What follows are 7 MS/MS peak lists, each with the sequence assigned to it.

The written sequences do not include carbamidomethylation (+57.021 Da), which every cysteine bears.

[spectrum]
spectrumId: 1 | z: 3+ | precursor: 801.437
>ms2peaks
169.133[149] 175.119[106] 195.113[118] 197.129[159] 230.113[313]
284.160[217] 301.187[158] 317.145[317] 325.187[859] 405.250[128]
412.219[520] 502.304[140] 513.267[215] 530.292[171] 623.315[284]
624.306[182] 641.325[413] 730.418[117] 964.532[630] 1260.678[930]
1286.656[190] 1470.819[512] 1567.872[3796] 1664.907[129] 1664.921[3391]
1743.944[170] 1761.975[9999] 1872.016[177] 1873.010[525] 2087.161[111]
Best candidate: TQSPVQPPPPLPAQPHSAAGGVIR
Confidence: strong, 90%
Peaks accounted for: 175.119: y1 | 730.418: y8 | 964.532: y10 | 1260.678: y13 | 1470.819: y15 | 1567.872: y16 | 1664.921: y17 | 1761.975: y18 | 230.113: b2 | 317.145: b3 | 513.267: b5 | 641.325: b6 | 1872.016: y19-H2O | 1873.010: y19-NH3 | 623.315: b6-H2O | 169.133: internal PV-CO | 195.113: internal PP | 197.129: internal PV | 284.160: internal SPV | 325.187: internal PVQ | 405.250: internal PPPL | 412.219: internal QSPV | 502.304: internal PPPPL

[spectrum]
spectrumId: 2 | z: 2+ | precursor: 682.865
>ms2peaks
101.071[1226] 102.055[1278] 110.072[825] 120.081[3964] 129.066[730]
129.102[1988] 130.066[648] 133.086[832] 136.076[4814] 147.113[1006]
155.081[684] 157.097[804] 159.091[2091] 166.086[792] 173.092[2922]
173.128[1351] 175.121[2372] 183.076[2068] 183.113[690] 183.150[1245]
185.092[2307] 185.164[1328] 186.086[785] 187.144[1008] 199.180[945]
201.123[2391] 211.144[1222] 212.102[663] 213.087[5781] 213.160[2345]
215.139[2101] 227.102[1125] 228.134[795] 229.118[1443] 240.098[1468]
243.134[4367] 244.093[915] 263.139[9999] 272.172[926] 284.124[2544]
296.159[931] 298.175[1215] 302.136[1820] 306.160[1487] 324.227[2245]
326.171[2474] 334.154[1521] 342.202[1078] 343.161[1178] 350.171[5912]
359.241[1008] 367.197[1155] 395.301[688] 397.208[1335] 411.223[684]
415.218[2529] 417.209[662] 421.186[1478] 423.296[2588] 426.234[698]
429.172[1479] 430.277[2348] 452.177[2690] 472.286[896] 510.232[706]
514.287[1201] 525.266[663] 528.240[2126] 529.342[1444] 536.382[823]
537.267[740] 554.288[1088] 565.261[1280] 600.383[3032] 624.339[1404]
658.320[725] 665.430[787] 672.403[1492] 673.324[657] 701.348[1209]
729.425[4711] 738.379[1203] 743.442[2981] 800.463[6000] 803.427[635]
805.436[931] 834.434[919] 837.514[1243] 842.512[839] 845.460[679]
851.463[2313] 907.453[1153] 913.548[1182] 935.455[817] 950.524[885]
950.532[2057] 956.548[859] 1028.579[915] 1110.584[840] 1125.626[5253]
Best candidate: (-17.03)-QQPDLAEAVAAIR
Confidence: very strong, 99%
Peaks accounted for: 175.121: y1 | 359.241: y3 | 430.277: y4 | 529.342: y5 | 600.383: y6 | 729.425: y7 | 800.463: y8 | 913.548: y9 | 1028.579: y10 | 1125.626: y11 | 240.098: b2 | 452.177: b4 | 565.261: b5 | 935.455: b9 | 212.102: a2 | 537.267: a5 | 907.453: a9 | 326.171: internal PDL | 397.208: internal PDLA | 101.071: Imm-Q | 102.055: Imm-E

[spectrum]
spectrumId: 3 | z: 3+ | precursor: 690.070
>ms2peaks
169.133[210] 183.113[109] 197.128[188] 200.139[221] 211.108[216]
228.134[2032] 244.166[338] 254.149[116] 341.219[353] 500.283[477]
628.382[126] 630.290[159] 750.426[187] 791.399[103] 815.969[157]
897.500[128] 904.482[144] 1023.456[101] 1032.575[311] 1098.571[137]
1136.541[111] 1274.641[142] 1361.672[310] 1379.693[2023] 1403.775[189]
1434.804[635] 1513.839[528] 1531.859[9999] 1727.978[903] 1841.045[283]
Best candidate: INLPVPPQGPSQVIKPQQK
Confidence: strong, 90%
Peaks accounted for: 500.283: y4 | 628.382: y5 | 1434.804: y13 | 1531.859: y14 | 815.969: y15 2+ | 1727.978: y16 | 1841.045: y17 | 228.134: b2 | 341.219: b3 | 1513.839: y14-H2O | 211.108: b2-NH3 | 200.139: a2 | 169.133: internal PV-CO | 197.128: internal PV

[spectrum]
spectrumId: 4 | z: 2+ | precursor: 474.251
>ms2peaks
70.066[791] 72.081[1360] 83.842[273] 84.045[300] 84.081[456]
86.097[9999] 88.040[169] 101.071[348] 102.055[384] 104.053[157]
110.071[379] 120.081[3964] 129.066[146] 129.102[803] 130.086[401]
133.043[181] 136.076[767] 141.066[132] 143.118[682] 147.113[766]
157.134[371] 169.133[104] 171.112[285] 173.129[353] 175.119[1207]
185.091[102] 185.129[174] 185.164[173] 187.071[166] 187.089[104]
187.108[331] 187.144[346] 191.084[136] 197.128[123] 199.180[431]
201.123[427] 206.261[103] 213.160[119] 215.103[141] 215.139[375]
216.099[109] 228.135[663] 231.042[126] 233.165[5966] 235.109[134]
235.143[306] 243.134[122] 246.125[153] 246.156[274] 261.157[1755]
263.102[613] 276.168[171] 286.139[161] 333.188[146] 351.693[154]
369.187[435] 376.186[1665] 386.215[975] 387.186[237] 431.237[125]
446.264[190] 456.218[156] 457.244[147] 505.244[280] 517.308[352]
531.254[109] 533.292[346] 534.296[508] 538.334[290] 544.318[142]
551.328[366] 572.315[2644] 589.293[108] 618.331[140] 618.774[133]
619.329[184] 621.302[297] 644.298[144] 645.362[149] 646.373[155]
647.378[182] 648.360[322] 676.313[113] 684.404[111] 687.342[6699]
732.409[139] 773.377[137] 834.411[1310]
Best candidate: LFDVSPNR
Confidence: strong, 95%
Peaks accounted for: 175.119: y1 | 386.215: y3 | 572.315: y5 | 687.342: y6 | 834.411: y7 | 261.157: b2 | 376.186: b3 | 773.377: b7 | 369.187: y3-NH3 | 456.218: y4-NH3 | 457.244: b4-H2O | 233.165: a2 | 185.091: internal SP | 187.108: internal VS | 215.103: internal DV | 235.109: internal FD-CO | 263.102: internal FD | 70.066: Imm-P | 72.081: Imm-V | 86.097: Imm-L/I | 88.040: Imm-D | 120.081: Imm-F

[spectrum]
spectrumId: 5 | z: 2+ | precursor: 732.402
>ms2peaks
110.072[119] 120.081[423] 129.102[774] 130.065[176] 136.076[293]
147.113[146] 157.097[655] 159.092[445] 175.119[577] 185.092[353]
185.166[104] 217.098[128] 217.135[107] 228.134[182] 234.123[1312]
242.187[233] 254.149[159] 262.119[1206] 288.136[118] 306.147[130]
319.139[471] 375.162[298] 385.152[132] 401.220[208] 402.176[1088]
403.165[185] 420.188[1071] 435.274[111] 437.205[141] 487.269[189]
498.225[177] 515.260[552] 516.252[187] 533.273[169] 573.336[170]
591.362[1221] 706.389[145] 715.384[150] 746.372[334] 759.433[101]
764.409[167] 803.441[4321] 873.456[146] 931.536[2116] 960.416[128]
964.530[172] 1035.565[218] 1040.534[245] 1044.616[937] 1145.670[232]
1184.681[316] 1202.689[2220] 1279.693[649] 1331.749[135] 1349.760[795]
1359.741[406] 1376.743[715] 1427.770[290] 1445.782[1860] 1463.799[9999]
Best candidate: NFGTIKPDGVFLR
Confidence: very strong, 99%
Peaks accounted for: 175.119: y1 | 435.274: y3 | 591.362: y5 | 706.389: y6 | 803.441: y7 | 931.536: y8 | 1044.616: y9 | 1145.670: y10 | 573.336: y10 2+ | 1202.689: y11 | 1349.760: y12 | 262.119: b2 | 319.139: b3 | 420.188: b4 | 533.273: b5 | 1184.681: y11-H2O | 1331.749: y12-H2O | 402.176: b4-H2O | 403.165: b4-NH3 | 515.260: b5-H2O | 234.123: a2 | 1463.799: p | 129.102: internal GV-CO | 157.097: internal GV | 242.187: internal IK | 288.136: internal FGT-H2O | 306.147: internal FGT | 120.081: Imm-F

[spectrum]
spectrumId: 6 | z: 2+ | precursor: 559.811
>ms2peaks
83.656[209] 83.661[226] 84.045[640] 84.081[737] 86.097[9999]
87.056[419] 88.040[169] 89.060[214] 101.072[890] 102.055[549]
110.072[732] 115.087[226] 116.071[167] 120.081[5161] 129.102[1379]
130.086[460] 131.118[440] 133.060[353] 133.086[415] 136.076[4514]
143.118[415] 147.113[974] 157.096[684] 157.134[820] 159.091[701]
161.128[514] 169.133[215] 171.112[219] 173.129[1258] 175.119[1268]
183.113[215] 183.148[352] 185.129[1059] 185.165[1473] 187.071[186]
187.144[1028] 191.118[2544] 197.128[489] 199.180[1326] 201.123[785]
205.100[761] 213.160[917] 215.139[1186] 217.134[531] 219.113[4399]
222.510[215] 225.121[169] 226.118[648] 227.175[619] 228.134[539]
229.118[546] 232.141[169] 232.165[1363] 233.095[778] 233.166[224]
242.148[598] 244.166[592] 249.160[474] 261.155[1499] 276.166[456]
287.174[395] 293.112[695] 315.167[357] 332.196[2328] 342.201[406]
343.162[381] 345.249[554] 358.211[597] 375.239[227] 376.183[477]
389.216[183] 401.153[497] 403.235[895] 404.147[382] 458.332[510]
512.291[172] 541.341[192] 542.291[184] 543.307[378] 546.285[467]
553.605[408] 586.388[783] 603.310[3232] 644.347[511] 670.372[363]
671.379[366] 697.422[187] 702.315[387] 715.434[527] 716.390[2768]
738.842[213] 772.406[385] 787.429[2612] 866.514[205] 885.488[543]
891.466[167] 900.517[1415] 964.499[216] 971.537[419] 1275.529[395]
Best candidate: FALALGGLDNK
Confidence: very strong, 99%
Peaks accounted for: 147.113: y1 | 261.155: y2 | 376.183: y3 | 546.285: y5 | 603.310: y6 | 716.390: y7 | 787.429: y8 | 900.517: y9 | 971.537: y10 | 219.113: b2 | 332.196: b3 | 403.235: b4 | 129.102: y1-H2O | 130.086: y1-NH3 | 191.118: a2 | 375.239: a4 | 143.118: internal LG-CO | 157.134: internal AL-CO | 171.112: internal LG | 185.129: internal AL | 201.123: internal LD-CO | 228.134: internal LGG | 229.118: internal LD | 242.148: internal ALG | 343.162: internal LDN | 84.081: Imm-K-NH3 | 86.097: Imm-L/I | 87.056: Imm-N | 88.040: Imm-D | 120.081: Imm-F

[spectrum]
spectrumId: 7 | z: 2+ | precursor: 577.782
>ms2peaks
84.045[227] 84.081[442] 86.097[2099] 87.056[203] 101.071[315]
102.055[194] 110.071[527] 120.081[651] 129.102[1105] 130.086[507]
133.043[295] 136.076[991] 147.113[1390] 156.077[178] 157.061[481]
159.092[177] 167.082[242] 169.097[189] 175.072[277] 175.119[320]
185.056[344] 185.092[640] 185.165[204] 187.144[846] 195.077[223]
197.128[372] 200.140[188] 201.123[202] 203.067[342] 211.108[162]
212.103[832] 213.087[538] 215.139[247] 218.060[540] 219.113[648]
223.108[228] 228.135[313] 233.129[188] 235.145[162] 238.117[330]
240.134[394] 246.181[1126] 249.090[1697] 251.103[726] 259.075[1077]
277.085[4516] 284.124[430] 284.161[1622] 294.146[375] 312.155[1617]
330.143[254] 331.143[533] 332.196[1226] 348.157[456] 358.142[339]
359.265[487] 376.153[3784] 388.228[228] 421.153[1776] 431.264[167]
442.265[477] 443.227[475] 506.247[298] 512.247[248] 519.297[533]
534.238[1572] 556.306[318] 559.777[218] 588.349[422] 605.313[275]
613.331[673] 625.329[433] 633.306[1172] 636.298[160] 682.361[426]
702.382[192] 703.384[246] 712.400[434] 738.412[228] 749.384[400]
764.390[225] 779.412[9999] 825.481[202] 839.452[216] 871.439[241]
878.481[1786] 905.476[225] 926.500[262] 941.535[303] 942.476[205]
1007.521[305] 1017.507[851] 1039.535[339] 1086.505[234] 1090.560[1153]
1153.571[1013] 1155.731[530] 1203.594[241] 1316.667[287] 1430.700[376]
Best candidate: M(+15.99)EVPYCIVK
Confidence: very strong, 99%
Peaks accounted for: 147.113: y1 | 246.181: y2 | 359.265: y3 | 519.297: y4 | 682.361: y5 | 779.412: y6 | 878.481: y7 | 1007.521: y8 | 277.085: b2 | 376.153: b3 | 129.102: y1-H2O | 130.086: y1-NH3 | 213.087: b2-CH4SO | 259.075: b2-H2O | 312.155: b3-CH4SO | 358.142: b3-H2O | 249.090: a2 | 348.157: a3 | 197.128: internal VP | 421.153: internal PYC | 534.238: internal PYCI | 633.306: internal PYCIV | 84.045: Imm-E-H2O | 84.081: Imm-K-NH3 | 86.097: Imm-L/I | 102.055: Imm-E | 133.043: Imm-C(cam) | 136.076: Imm-Y

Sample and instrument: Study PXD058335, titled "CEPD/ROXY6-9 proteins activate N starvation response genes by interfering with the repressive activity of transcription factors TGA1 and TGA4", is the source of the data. The sample was obtained from Arabidopsis thaliana. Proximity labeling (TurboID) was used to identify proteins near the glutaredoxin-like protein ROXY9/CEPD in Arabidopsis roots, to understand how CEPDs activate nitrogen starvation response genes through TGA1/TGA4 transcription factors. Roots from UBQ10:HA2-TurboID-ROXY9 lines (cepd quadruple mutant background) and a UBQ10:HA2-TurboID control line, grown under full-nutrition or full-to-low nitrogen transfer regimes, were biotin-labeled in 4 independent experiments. The enzyme used for digestion was trypsin. For these measurements the instrument was Q Exactive HF. Peaks come from MaxQuant's processed lists, in which most multiply charged fragments are given as 1+.